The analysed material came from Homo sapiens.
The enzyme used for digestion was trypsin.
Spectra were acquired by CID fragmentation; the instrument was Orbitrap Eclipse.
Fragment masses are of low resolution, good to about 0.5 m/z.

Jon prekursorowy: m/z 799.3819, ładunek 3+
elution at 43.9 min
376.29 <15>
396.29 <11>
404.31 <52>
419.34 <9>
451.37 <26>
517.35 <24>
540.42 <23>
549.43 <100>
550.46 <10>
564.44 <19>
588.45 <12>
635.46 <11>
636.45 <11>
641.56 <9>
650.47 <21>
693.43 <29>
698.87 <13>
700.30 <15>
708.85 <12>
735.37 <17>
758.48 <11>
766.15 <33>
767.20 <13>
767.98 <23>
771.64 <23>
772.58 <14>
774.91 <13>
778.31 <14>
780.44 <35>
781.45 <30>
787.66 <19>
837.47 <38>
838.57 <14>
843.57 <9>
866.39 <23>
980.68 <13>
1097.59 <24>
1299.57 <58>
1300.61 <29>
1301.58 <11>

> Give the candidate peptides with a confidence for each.
(tmtpro)-MGGGGAMNM(ox)GDPYGSGGQK(tmtpro) (98%)

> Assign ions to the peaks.
m/z 419.34: y6²⁺
m/z 451.37: y1
m/z 549.43: y8²⁺
m/z 564.44: b9²⁺
m/z 635.46: y10²⁺
m/z 650.47: b11²⁺
m/z 693.43: y4
m/z 698.87: b12²⁺
m/z 708.85: y11²⁺
m/z 735.37: b6
m/z 766.15: y12²⁺
m/z 780.44: y5
m/z 837.47: y6
m/z 838.57: y6 M+1
m/z 843.57: b15-H2O²⁺
m/z 866.39: b7
m/z 1097.59: y8
m/z 1299.57: b11
m/z 1300.61: b11 M+1

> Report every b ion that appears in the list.
b6, b7, b9, b11 and b12.

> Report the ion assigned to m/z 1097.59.
At m/z 1097.59: y8, corresponding to the last 8 residues (PYGSGGQK), charge 1+.

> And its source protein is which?
Splicing factor, proline- and glutamine-rich (SFPQ, P23246), residues 612 to 630.

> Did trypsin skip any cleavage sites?
No missed cleavages.